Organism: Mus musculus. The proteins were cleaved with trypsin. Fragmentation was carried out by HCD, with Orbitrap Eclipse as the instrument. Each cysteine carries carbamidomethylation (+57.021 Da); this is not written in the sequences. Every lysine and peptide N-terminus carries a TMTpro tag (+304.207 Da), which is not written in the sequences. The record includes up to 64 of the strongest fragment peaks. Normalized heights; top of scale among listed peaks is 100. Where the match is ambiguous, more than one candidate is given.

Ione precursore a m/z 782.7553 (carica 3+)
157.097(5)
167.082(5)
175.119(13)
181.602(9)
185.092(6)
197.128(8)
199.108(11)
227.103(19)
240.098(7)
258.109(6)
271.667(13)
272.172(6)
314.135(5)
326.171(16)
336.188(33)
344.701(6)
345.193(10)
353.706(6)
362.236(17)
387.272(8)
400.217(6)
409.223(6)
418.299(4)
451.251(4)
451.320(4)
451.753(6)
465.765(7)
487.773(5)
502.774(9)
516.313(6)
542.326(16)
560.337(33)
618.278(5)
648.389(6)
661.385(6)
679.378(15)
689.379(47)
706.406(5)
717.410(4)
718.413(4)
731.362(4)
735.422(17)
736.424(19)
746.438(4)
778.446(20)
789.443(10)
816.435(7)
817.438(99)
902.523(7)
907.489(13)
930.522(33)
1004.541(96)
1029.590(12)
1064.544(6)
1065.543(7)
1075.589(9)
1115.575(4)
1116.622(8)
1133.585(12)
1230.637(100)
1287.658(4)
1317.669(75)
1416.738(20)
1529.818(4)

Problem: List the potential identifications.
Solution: GPTEQLVSPEPEVYEIVR
Reliability: 0.99

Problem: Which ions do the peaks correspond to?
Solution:
| m/z | ion |
|---|---|
| 157.097 | int. SP-CO |
| 167.082 | int. SP-H2O |
| 175.119 | y1 |
| 185.092 | int. SP |
| 199.108 | int. PT |
| 227.103 | int. PE |
| 240.098 | int. EQ-H2O |
| 258.109 | int. EQ |
| 314.135 | int. SPE |
| 326.171 | int. PEV |
| 362.236 | b1 |
| 387.272 | y3 |
| 502.774 | y8^2 |
| 516.313 | y4 |
| 542.326 | b3-H2O |
| 560.337 | b3 |
| 618.278 | int. PEVYE |
| 661.385 | a4 |
| 679.378 | y5 |
| 689.379 | b4 |
| 731.362 | int. PEVYEI |
| 778.446 | y6 |
| 789.443 | a5 |
| 817.438 | b5 |
| 902.523 | a6 |
| 907.489 | y7 |
| 930.522 | b6 |
| 1004.541 | y8 |
| 1029.590 | b7 |
| 1115.575 | y9-H2O |
| 1116.622 | b8 |
| 1133.585 | y9 |
| 1230.637 | y10 |
| 1317.669 | y11 |
| 1416.738 | y12 |
| 1529.818 | y13 |

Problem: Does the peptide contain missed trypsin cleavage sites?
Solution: Missed cleavages: none.

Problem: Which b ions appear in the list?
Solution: b1, b3, b4, b5, b6, b7 and b8.